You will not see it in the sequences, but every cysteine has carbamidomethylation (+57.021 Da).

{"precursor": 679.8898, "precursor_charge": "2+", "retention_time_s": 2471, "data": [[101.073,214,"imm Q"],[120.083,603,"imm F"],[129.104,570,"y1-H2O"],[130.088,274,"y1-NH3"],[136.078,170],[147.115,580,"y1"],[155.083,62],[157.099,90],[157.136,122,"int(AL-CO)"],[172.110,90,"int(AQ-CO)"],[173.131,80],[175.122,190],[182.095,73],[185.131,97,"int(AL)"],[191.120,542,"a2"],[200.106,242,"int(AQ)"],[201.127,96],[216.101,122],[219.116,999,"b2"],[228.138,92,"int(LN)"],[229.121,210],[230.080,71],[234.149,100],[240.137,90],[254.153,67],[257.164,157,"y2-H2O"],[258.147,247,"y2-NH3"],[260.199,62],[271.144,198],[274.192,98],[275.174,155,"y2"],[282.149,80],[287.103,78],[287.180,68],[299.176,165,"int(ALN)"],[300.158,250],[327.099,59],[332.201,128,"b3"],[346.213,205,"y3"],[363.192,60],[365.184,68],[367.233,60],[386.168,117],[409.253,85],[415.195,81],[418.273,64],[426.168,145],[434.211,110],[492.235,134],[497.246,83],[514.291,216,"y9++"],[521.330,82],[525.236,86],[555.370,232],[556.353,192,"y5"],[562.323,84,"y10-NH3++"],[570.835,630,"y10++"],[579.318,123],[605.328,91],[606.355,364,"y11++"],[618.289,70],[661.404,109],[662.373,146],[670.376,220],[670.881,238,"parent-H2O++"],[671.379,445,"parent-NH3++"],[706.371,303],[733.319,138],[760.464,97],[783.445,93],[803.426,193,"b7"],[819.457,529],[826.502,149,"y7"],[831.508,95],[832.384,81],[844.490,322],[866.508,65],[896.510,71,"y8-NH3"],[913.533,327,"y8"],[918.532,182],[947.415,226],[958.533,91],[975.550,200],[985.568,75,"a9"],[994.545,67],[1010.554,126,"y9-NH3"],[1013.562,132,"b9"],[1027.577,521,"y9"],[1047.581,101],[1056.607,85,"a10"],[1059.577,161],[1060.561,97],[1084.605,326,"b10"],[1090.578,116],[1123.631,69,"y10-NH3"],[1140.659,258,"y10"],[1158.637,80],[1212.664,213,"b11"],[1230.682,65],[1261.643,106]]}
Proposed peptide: FALNSNRPLAQK
Match probability: 0.99
Mods: none | Mass error: +13.5 ppm | Share of listed intensity explained: 57% | Cleavages seen: 9 of 11 | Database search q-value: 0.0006 | Source protein: Ribose-phosphate pyrophosphokinase (prs, A0A2R8A412) | Residues: 13-24 | Termini: one end was not made by the enzyme

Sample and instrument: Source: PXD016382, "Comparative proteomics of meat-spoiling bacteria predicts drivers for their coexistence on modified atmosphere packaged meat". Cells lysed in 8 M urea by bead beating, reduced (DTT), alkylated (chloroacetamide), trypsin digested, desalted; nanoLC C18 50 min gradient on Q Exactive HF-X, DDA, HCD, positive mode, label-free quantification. Recorded for this sample: material: bacterial cells; medium: meat simulation medium; time: exponential growth phase. The protein sample was treated with trypsin for digestion. For these measurements the instrument was Q Exactive HF-X and fragmentation was done by HCD.